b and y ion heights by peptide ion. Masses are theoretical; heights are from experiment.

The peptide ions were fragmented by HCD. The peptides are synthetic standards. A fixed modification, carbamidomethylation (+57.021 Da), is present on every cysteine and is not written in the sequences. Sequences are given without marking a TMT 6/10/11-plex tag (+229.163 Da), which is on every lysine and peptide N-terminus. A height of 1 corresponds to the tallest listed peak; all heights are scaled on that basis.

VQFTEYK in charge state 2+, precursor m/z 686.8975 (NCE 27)
pk 329.239 1.00 b1
pk 376.276 0.30 y1
pk 457.297 0.50 b2
pk 522.782 0.05 y6^2+
pk 539.339 0.55 y2
pk 604.366 0.27 b3
pk 668.382 0.20 y3
pk 705.413 0.15 b4
pk 769.429 0.35 y4
pk 834.456 0.32 b5
pk 916.498 0.32 y5
pk 997.519 0.10 b6
pk 1044.556 0.65 y6

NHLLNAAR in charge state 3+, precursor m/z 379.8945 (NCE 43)
pk 175.119 0.38 y1
pk 241.140 0.09 b2^2+
pk 246.156 0.05 y2
pk 297.682 0.02 b3^2+
pk 317.193 0.06 y3
pk 344.213 1.00 b1
pk 431.236 0.22 y4
pk 481.272 0.51 b2
pk 482.282 0.09 b7^2+
pk 544.320 0.18 y5
pk 594.356 0.02 b3
pk 657.404 0.02 y6

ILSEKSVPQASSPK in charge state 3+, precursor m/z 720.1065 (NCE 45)
pk 237.168 0.04 y2^2+
pk 343.254 0.51 b1
pk 376.276 0.29 y1
pk 456.338 0.27 b2
pk 473.328 1.00 y2
pk 515.339 0.21 b5^2+
pk 543.370 0.17 b3
pk 558.855 0.40 b6^2+
pk 560.361 0.20 y3
pk 608.389 0.14 b7^2+
pk 647.393 0.23 y4
pk 656.916 0.01 b8^2+
pk 672.413 0.22 b4
pk 718.430 0.21 y5
pk 720.945 0.05 b9^2+
pk 743.953 0.01 y10^2+
pk 756.464 0.06 b10^2+
pk 799.980 0.01 b11^2+
pk 851.991 0.01 y12^2+
pk 908.533 0.04 y13^2+
pk 943.541 0.36 y7
pk 1029.671 0.15 b5
pk 1042.609 0.04 y8
pk 1116.703 0.11 b6
pk 1129.641 0.02 y9
pk 1215.771 0.03 b7

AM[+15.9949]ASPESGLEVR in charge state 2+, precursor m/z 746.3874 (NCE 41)
pk 175.119 0.74 y1
pk 274.187 1.00 y2
pk 301.207 0.51 b1
pk 403.230 0.05 y3
pk 443.735 0.01 y8^2+
pk 448.243 0.11 b2
pk 516.314 0.02 y4
pk 519.280 0.07 b3
pk 573.336 0.14 y5
pk 606.312 0.21 b4
pk 660.367 0.50 y6
pk 789.410 0.02 y7
pk 832.407 0.06 b6
pk 886.463 0.54 y8
pk 973.495 0.25 y9
pk 976.461 0.13 b8
pk 1044.532 0.44 y10
pk 1089.545 0.02 b9
pk 1218.587 0.02 b10

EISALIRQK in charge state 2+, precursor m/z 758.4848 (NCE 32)
pk 359.213 1.00 b1
pk 376.276 0.68 y1
pk 472.297 0.44 b2
pk 504.334 0.38 y2
pk 506.821 0.15 b7^2+
pk 559.329 0.26 b3
pk 570.851 0.25 b8^2+
pk 579.382 0.72 y8^2+
pk 630.366 0.25 b4
pk 660.435 0.23 y3
pk 743.450 0.33 b5
pk 773.519 0.17 y4
pk 856.534 0.22 b6
pk 1012.635 0.18 b7
pk 1044.673 0.48 y7
pk 1157.757 0.61 y8

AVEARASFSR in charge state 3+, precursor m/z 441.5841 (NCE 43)
pk 175.119 0.89 y1
pk 205.113 0.01 y3^2+
pk 262.151 0.20 y2
pk 301.207 1.00 b1
pk 362.198 0.06 y6^2+
pk 378.732 0.19 b5^2+
pk 397.717 0.86 y7^2+
pk 400.276 0.86 b2
pk 409.219 0.19 y3
pk 414.250 0.04 b6^2+
pk 457.766 0.18 b7^2+
pk 462.238 0.04 y8^2+
pk 496.251 0.40 y4
pk 511.773 0.06 y9^2+
pk 529.318 0.62 b3
pk 531.301 0.04 b8^2+
pk 567.289 0.49 y5
pk 574.817 0.08 b9^2+
pk 600.355 0.12 b4

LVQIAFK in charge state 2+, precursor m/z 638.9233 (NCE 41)
pk 343.254 1.00 b1
pk 376.276 0.51 y1
pk 442.323 0.58 b2
pk 523.344 0.45 y2
pk 570.381 0.88 b3
pk 594.381 0.52 y3
pk 683.465 0.28 b4
pk 707.465 0.23 y4
pk 754.502 0.23 b5
pk 835.524 0.15 y5
pk 901.571 0.04 b6
pk 934.592 0.14 y6

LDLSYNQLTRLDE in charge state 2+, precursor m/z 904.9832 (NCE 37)
pk 148.060 0.02 y1
pk 263.087 0.05 y2
pk 343.254 0.30 b1
pk 376.171 0.02 y3
pk 458.281 1.00 b2
pk 532.273 0.13 y4
pk 571.365 0.21 b3
pk 633.320 0.06 y5
pk 658.397 0.36 b4
pk 717.401 0.21 b10^2+
pk 746.404 0.07 y6
pk 773.943 0.05 b11^2+
pk 821.461 0.23 b5
pk 831.457 0.53 b12^2+
pk 874.463 0.06 y7
pk 935.504 0.25 b6
pk 988.506 0.09 y8
pk 1063.562 0.24 b7
pk 1151.569 0.10 y9
pk 1176.646 0.08 b8
pk 1238.601 0.20 y10
pk 1277.694 0.05 b9
pk 1351.685 0.49 y11
pk 1466.712 0.20 y12

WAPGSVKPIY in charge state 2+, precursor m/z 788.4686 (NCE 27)
pk 182.081 0.02 y1
pk 392.218 0.09 y3
pk 416.250 0.37 b1
pk 487.287 0.81 b2
pk 545.329 0.03 y8^2+
pk 580.847 0.06 y9^2+
pk 584.339 0.02 b3
pk 592.863 0.88 b7^2+
pk 641.390 0.05 b8^2+
pk 697.932 0.76 b9^2+
pk 728.393 0.05 b5
pk 749.476 0.16 y4
pk 827.461 0.08 b6
pk 848.544 0.04 y5
pk 935.576 0.04 y6
pk 992.598 0.06 y7
pk 1089.651 1.00 y8
pk 1160.688 0.41 y9
pk 1184.719 0.10 b7

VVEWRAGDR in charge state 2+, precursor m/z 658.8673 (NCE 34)
pk 175.119 1.00 y1
pk 290.146 0.03 y2
pk 329.239 0.35 b1
pk 380.696 0.02 y6^2+
pk 418.204 0.08 y4
pk 428.307 0.20 b2
pk 450.269 0.06 b5^2+
pk 514.298 0.06 b7^2+
pk 557.350 0.48 b3
pk 571.811 0.66 b8^2+
pk 743.429 0.08 b4
pk 899.530 0.04 b5
pk 988.496 0.10 y8
pk 1142.616 0.66 b8

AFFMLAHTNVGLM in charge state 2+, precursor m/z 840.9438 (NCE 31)
pk 150.058 0.02 y1
pk 263.142 0.02 y2
pk 301.207 0.08 b1
pk 320.164 0.02 y3
pk 419.232 0.03 y4
pk 448.276 0.05 b2
pk 524.286 0.37 b7^2+
pk 533.275 0.03 y5
pk 574.810 0.53 b8^2+
pk 595.344 0.08 b3
pk 631.831 0.89 b9^2+
pk 634.323 0.02 y6
pk 681.366 0.69 b10^2+
pk 709.876 1.00 b11^2+
pk 726.385 0.16 b4
pk 766.418 0.27 b12^2+
pk 771.382 0.06 y7
pk 839.469 0.22 b5
pk 842.419 0.02 y8
pk 910.506 0.44 b6
pk 1047.565 0.07 b7
pk 1148.612 0.02 b8

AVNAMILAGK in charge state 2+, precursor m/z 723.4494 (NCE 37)
pk 301.207 1.00 b1
pk 376.276 0.97 y1
pk 400.276 0.59 b2
pk 433.297 0.49 y2
pk 504.334 0.47 y3
pk 514.319 0.38 b3
pk 585.356 0.54 b4
pk 617.418 0.45 y4
pk 716.396 0.78 b5
pk 730.502 0.25 y5
pk 829.480 0.46 b6
pk 861.543 0.22 y6
pk 932.580 0.14 y7
pk 942.564 0.33 b7
pk 1013.602 0.16 b8
pk 1046.623 0.33 y8
pk 1070.623 0.09 b9
pk 1145.691 0.13 y9

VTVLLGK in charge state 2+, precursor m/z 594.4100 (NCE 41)
pk 329.239 0.73 b1
pk 330.236 0.04 y4^2+
pk 376.276 0.33 y1
pk 430.286 0.89 b2
pk 433.297 1.00 y2
pk 529.355 0.87 b3
pk 546.381 0.75 y3
pk 642.439 0.92 b4
pk 659.465 0.66 y4
pk 755.523 0.35 b5
pk 758.534 0.28 y5
pk 812.544 0.09 b6
pk 859.581 0.61 y6